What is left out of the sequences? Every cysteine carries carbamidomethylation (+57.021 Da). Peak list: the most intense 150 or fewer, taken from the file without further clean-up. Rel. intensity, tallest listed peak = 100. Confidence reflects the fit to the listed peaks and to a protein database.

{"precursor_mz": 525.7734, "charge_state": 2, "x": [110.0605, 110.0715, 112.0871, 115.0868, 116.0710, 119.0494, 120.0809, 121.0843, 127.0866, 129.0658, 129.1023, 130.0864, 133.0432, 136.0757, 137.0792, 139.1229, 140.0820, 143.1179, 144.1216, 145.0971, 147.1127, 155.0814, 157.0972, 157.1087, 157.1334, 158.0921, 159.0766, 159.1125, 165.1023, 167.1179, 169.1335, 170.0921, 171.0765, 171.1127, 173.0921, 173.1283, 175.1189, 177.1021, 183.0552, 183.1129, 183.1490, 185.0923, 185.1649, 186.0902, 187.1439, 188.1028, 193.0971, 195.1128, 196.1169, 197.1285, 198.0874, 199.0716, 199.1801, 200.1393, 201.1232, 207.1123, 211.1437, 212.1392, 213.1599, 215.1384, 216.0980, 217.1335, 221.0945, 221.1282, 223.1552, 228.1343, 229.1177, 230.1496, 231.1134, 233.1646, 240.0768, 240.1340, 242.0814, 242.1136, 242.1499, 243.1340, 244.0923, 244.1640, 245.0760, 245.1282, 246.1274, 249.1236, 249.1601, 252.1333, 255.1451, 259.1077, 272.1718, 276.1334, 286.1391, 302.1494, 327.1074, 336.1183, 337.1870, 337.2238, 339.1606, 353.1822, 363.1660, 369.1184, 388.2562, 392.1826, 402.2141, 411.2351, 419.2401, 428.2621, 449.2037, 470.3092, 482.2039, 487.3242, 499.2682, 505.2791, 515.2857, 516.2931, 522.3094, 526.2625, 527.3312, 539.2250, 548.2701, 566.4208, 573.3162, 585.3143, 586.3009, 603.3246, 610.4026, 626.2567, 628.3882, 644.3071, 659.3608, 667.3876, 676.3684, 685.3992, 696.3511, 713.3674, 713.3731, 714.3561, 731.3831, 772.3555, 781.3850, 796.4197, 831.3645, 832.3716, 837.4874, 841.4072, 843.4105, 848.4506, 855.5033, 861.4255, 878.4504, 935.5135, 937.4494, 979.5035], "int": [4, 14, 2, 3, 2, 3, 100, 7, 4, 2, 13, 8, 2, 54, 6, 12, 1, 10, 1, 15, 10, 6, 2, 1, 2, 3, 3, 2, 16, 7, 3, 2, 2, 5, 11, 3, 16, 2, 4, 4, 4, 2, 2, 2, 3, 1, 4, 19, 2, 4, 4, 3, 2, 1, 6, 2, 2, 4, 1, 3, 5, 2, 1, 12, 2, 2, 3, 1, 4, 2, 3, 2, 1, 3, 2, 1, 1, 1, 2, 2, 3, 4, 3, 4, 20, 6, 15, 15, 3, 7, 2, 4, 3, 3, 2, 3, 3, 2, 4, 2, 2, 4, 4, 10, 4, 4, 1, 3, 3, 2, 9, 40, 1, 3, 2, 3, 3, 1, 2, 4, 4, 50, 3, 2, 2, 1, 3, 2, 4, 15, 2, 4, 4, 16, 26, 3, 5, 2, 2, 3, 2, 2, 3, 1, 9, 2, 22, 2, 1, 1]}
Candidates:
1. ATFQSPFPR [99%]
Elemental formula: C49H71N13O13; Monoisotopic mass: 1049.5294 Da; Precursor error: +2.7 ppm; Intensity explained: 49%; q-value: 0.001; Order not fixed by the main ion series: none
Marked peaks: 175.12 (y1), 272.17 (y2), 419.24 (y3), 516.29 (y4), 603.32 (y5), 731.38 (y6), 878.45 (y7), 979.50 (y8), 173.09 (b2), 157.11 (y1-H2O), 158.09 (y1-NH3), 255.15 (y2-NH3), 402.21 (y3-NH3), 499.27 (y4-NH3), 585.31 (y5-H2O), 586.30 (y5-NH3), 713.37 (y6-H2O), 714.36 (y6-NH3), 861.43 (y7-NH3), 155.08 (b2-H2O), 302.15 (b3-H2O), 145.10 (a2), 157.10 (internal-SP-CO), 185.09 (internal-SP), 188.10 (internal-QS-CO), 198.09 (internal-QS-H2O), 216.10 (internal-QS), 217.13 (internal-PF-CO), 221.13 (internal-TF-CO), 231.11 (internal-TF-H2O), 245.13 (internal-PF), 249.12 (internal-TF), 276.13 (internal-FQ), 363.17 (internal-FQS), 112.09 (imm. R-NH3), 120.08 (imm. F), 121.08 (imm. F iso1)

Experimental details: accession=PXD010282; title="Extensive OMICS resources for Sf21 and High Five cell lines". The study covers Spodoptera frugiperda and Trichoplusia ni. Experimental condition: strain: Sf21; material: cells; extract: tryptic peptides, high pH reversed-phase prefractionated; method: MaxQuant Andromeda peak list, HCD FTMS. For digestion, trypsin was used. Where isotope peaks gave a fragment's charge, it was converted to its singly charged m/z.